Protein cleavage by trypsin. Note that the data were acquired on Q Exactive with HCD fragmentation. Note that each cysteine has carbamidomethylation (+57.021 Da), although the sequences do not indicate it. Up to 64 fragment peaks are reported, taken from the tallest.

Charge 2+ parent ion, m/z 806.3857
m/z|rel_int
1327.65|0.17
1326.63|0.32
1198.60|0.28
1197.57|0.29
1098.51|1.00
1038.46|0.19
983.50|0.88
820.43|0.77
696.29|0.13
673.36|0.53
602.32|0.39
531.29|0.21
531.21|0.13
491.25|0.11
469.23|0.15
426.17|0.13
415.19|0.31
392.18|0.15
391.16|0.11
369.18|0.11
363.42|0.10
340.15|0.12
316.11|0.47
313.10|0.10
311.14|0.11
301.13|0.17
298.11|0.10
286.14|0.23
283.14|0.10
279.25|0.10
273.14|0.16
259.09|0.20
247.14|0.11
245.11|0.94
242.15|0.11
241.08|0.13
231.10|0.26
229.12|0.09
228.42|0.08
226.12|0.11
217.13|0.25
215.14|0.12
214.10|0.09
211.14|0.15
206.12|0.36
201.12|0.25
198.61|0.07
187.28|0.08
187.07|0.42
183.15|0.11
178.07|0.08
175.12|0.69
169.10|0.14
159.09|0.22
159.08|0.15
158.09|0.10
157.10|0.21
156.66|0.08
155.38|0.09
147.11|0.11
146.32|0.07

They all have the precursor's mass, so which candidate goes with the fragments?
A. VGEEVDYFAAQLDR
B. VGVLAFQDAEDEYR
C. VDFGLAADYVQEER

A, namely VGEEVDYFAAQLDR. The b and y ions that match come to 12 for A, 2 for B and 1 for C.

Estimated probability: 0.99
What each peak is: 1098.51 is y9; 983.50 is y8; 820.43 is y7; 175.12 is y1; 673.36 is y6; 316.11 is internal-GEE; 187.07 is internal-GE; 602.32 is y5; 1326.63 is y11; 415.19 is b4; 1197.57 is y10; 231.10 is internal-EE-CO; 201.12 is internal-EV-CO; 286.14 is b3; 157.10 is b2; 531.29 is y4; 259.09 is internal-EE; 159.08 is internal-GE-CO; 241.08 is internal-EE-H2O; 426.17 is internal-DYF; 311.14 is internal-YF; 242.15 is internal-QL; 283.14 is internal-YF-CO; 158.09 is y1-NH3; 229.12 is internal-EV